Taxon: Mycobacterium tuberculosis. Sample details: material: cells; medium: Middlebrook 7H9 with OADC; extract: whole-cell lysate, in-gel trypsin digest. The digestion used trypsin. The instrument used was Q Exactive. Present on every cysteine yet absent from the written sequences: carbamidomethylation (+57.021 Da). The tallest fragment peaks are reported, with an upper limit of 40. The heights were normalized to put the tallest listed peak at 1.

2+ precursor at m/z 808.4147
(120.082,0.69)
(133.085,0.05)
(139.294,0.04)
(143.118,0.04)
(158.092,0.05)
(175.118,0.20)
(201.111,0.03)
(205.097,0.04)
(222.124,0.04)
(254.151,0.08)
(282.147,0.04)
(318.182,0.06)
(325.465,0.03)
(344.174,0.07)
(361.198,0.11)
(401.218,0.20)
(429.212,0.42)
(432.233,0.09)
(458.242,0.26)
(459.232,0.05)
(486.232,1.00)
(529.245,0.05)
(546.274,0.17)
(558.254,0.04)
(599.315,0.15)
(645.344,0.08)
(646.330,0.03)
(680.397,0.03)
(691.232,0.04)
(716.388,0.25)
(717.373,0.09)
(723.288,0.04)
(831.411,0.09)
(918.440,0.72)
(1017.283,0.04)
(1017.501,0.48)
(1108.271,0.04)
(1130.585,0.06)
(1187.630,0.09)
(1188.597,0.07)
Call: [Gln->pyro-Glu]-QGIFGLVSDAVNAWR
Match probability: 99%
Chemical formula: C74H110N20O21
Calculated mass: 1614.8154 Da
Intensity explained: 84%
Species: Mycobacterium tuberculosis
Precursor neutral mass: 1614.815 Da
Annotated peaks: 120.082: imm. F | 158.092: y1-NH3 | 175.118: y1 | 205.097: internal FG | 254.151: a3 | 282.147: b3 | 318.182: internal GIF | 344.174: y2-NH3 | 361.198: y2 | 401.218: a4 | 429.212: b4 | 432.233: y3 | 486.232: b5 | 529.245: y4-NH3 | 546.274: y4 | 599.315: b6 | 645.344: y5 | 716.388: y6 | 831.411: y7 | 918.440: y8 | 1017.501: y9 | 1130.585: y10 | 1187.630: y11